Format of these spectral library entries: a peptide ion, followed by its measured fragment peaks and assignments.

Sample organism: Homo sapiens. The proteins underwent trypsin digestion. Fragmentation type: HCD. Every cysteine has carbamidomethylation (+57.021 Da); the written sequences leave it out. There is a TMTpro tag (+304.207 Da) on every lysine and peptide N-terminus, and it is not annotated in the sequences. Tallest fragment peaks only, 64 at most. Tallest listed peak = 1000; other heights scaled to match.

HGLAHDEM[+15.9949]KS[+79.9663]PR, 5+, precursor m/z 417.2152
143.117 : 182 <int. GL-CO>
158.092 : 59 <y1-NH3+>
166.061 : 41
171.112 : 70 <int. GL>
175.118 : 391 <y1+>
181.108 : 88 <int. AH-CO>
207.642 : 1000
209.103 : 84 <int. AH>
221.640 : 483 <b1++>
227.843 : 161
236.153 : 61
250.150 : 190 <b2++>
253.093 : 100 <int. HD>
255.144 : 65 <y2-NH3+>
264.831 : 313
272.171 : 897 <y2+>
274.162 : 96 <b5+++>
279.133 : 41
288.510 : 48
292.695 : 124
305.213 : 355 <tag ion>
306.693 : 108 <b3++>
312.505 : 173 <b6+++>
318.504 : 50
324.129 : 56 <int. AHD>
341.193 : 56 <y3-H3PO4+>
342.211 : 125 <b4++>
346.188 : 125
351.213 : 53
355.519 : 118 <b7+++>
384.819 : 158
385.020 : 125
385.220 : 48
387.250 : 131 <y4-H3PO4++>
388.286 : 111
388.422 : 46
395.267 : 52
396.743 : 107
397.618 : 66 <precursor-H3PO4^5>
397.820 : 90 <precursor-H3PO4^5 isotope>
398.020 : 56 <precursor-H3PO4^5 2nd isotope>
404.615 : 45
410.740 : 45 <b5++>
412.980 : 76
413.235 : 60
428.769 : 93
428.980 : 75
442.272 : 94 <b1+>
451.318 : 68
468.254 : 162 <b6++>
477.252 : 43
493.290 : 104
493.605 : 80
494.234 : 57
499.293 : 211 <b2+>
502.329 : 50
514.937 : 43
532.774 : 70 <b7++>
550.802 : 126
582.803 : 78 <y7-H3PO4++>
584.380 : 53 <a3+>
612.378 : 169 <b3+>
683.414 : 208 <b4+>
829.437 : 42
Confidence: high

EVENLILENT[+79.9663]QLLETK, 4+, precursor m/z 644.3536
198.087 : 74
199.180 : 51 <int. LI-CO>
200.139 : 35
212.102 : 101
215.113 : 46
215.138 : 97 <int. LE-CO>
226.082 : 77 <int. EN-H2O>
227.174 : 35 <int. LI>
227.840 : 148
227.848 : 28
230.170 : 55
243.133 : 120 <int. LE>
244.092 : 57 <int. EN>
292.092 : 26
305.213 : 59 <tag ion>
309.118 : 91
325.186 : 52
326.145 : 104
327.129 : 38
331.687 : 32
357.176 : 30 <int. ENL>
388.286 : 33
388.708 : 82
388.744 : 29 <y4-H2O++>
406.260 : 26 <a1+>
424.121 : 30 <int. NT[+79.9663]Q>
428.177 : 34
434.255 : 276 <b1+>
437.176 : 65
439.229 : 51
440.212 : 65
445.250 : 76
451.318 : 354 <y1+>
455.186 : 33
457.238 : 32
479.281 : 37
501.791 : 46
505.328 : 30 <a2+>
515.313 : 27 <b2-H2O+>
533.323 : 290 <b2+>
550.260 : 26
551.242 : 36
552.365 : 497 <y2+>
568.270 : 77
634.372 : 32 <a3+>
662.365 : 377 <b3+>
663.398 : 113 <y3-H2O+>
664.327 : 25
681.353 : 95
681.408 : 408 <y3+>
721.394 : 54
748.413 : 74 <a4+>
775.406 : 31
776.408 : 1000 <b4+>
776.481 : 74 <y4-H2O+>
779.328 : 30
794.438 : 45
794.491 : 226 <y4+>
861.496 : 78 <a5+>
889.491 : 457 <b5+>
907.574 : 68 <y5+>
985.548 : 29 <b6-NH3+>
1002.574 : 172 <b6+>
1115.659 : 76 <b7+>
Confidence: high